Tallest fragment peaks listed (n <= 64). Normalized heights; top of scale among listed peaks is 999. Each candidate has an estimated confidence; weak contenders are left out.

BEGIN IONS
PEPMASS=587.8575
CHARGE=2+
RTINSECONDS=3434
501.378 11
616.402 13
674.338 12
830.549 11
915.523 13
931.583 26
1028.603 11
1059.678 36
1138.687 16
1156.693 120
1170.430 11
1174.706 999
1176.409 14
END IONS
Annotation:
| m/z | ion |
|---|---|
| 501.378 | y4 |
| 616.402 | y5 |
| 830.549 | y7 |
| 931.583 | y8 |
| 1059.678 | y9 |
| 674.338 | b6 |
| 915.523 | b8 |
| 1028.603 | b9 |
| 1174.706 | parent |
Peptide: DKTTLDKLLK
Confidence in the match: 90%
Chemical formula: C52H95N13O17
Explained intensity: 88%
Bond coverage: 7 of 9
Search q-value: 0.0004
From protein: Desmoplakin (DSP, P15924)
Position in protein: 1987-1996
Protein's organism: Homo sapiens
Order not shown by the fragments: T4-L5, K7-L8

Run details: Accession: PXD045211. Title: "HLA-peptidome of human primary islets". Source species: Homo sapiens. The sample: material: pancreatic islets; clinical group: non-diabetic donor; treatment: none (untreated); extract: HLA class I-bound peptides (W6/32 immunoprecipitation). The peptides were analyzed without enzymatic digestion. Data acquired on timsTOF SCP.